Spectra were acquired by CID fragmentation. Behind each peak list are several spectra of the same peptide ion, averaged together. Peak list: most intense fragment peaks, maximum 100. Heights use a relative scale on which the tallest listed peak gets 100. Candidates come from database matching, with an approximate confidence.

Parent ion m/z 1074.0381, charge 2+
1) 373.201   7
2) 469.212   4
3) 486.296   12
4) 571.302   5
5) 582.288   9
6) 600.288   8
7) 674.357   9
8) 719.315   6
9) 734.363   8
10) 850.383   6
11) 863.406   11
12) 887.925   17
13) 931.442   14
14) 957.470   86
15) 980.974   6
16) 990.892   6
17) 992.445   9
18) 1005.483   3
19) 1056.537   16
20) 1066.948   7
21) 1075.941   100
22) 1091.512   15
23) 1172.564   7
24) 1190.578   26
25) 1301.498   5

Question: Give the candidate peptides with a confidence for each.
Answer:
  SVVSPTYEEVVPGEGMPITR, 0.99

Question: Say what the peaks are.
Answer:
373.201: b4+
486.296: y4+
571.302: b6+
674.357: y6+
719.315: int PTYEEV
734.363: b7+
863.406: b8+
887.925: y16++
931.442: y17++
957.470: y9+
980.974: y18++
992.445: b9+
1056.537: y10+
1091.512: b10+
1172.564: b11-H2O+
1190.578: b11+

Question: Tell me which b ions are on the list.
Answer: b4, b6, b7, b8, b9, b10 and b11.

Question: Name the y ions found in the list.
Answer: y4, y6, y9, y10, y16, y17 and y18.

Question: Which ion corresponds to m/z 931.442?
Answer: The annotation at m/z 931.442 is y17++, which stands for the last 17 residues (SPTYEEVVPGEGMPITR), charge 2+.